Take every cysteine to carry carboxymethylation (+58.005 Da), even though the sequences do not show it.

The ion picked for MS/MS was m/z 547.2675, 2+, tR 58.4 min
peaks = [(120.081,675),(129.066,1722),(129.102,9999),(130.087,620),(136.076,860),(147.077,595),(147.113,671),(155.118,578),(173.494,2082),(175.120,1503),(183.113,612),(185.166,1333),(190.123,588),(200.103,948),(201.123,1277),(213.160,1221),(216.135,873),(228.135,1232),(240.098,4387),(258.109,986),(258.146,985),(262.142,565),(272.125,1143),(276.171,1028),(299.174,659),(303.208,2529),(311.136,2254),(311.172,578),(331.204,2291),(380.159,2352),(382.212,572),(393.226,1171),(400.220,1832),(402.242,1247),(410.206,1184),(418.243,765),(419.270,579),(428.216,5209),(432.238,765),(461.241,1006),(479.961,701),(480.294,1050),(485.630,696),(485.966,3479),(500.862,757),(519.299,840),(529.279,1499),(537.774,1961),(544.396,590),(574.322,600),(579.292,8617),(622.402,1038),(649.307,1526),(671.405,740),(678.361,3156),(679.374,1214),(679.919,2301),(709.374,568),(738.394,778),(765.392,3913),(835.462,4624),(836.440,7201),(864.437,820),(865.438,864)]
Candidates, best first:
1. EQASVGEAFR (confident, 99%)
Modifications: none
Calculated mass: 1092.5200 Da
Precursor mass error: +0.4 ppm
Matched intensity: 26%
From protein: Limbin (EVC2, Q86UK5)
Residues: 689-698
Order not fixed by the main ion series: E1-Q2, G6-E7, A8-F9
Assigned peaks: 120.081 imm(F); 175.120 y1; 240.098 b2-H2O; 258.109 b2; 258.146 internal-ASV; 311.136 b3-H2O; 393.226 y3; 410.206 y8-NH3++; 579.292 y5; 678.361 y6; 765.392 y7

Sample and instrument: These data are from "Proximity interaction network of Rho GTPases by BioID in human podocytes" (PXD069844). The sample under study is from Homo sapiens. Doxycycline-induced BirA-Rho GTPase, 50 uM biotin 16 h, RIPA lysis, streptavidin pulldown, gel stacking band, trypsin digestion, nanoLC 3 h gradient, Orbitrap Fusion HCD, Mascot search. The proteins had been digested by trypsin. Analysis was carried out on Orbitrap Fusion.